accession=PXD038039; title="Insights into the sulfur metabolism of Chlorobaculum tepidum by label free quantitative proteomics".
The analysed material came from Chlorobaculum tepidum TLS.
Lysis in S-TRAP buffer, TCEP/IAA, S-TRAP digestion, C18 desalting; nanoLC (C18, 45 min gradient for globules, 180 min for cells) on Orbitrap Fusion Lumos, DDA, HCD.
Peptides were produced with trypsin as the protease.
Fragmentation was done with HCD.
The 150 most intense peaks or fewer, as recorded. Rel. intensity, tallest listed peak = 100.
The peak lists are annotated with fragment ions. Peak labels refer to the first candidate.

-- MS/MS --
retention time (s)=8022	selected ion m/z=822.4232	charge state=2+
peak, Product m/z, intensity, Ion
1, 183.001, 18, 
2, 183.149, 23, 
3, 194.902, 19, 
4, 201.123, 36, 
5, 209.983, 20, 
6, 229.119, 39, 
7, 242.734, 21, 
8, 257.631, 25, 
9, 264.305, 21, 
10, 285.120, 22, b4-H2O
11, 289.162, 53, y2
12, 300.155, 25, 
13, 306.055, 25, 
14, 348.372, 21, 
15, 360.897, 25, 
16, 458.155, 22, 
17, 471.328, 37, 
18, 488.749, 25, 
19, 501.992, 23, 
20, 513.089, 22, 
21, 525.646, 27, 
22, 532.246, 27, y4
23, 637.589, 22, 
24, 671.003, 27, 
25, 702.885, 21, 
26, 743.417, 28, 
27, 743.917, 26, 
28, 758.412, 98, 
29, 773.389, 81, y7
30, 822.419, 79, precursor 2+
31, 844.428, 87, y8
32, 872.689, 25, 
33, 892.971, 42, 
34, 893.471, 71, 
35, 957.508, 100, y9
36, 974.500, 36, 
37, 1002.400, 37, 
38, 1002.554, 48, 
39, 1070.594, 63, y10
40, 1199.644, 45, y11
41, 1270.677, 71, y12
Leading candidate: GSASAAEILAGALQDNR
Match probability: 99%
Lower-ranked matches: none close
Mods: none; Formula: C67H114N22O26; Error: +2.7 ppm; Intensity explained: 40%; Bonds covered: 8 of 16; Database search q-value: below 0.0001; From protein: Carboxyl-terminal protease (ctpA-1, Q8KD83); Observed mass: 1642.832 Da